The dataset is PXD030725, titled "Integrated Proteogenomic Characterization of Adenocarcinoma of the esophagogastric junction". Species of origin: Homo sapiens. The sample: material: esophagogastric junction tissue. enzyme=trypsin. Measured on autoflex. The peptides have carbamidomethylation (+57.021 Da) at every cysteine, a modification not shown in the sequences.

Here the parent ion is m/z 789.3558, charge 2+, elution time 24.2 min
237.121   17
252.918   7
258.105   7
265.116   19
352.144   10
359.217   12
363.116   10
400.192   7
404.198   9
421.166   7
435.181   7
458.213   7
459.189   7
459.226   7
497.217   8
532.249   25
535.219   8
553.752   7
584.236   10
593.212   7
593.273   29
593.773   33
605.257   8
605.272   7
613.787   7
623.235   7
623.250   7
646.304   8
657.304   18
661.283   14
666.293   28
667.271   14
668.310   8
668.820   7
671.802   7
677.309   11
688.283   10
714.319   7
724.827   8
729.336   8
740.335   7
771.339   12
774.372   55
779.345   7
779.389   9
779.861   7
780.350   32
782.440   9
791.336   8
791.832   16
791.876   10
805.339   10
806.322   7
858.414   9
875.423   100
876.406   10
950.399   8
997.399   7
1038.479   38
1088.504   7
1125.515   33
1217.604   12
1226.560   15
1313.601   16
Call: TYSTSYTLEDQNR (prob. 0.99)
PTMs: none; Monoisotopic mass: 1576.7005 Da; Bond coverage: 8 of 12; Species: Homo sapiens
Peak annotations: y4+ 532.25 | y5+ +E 661.28 | y6+ +L 774.37 | y7+ +T 875.42 | y8+ +Y 1038.48 | y9+ +S 1125.52 | y10+ +T 1226.56 | y10++ 613.79 | y11+ +S 1313.60 | y11++ 657.30 | b2+ +TY 265.12 | b3+ +S 352.14 | y3-NH3+ 400.19 | y10-NH3++ 605.27 | b4-H2O+ 435.18 | a2+ 237.12 | precursor-H2O++ 780.35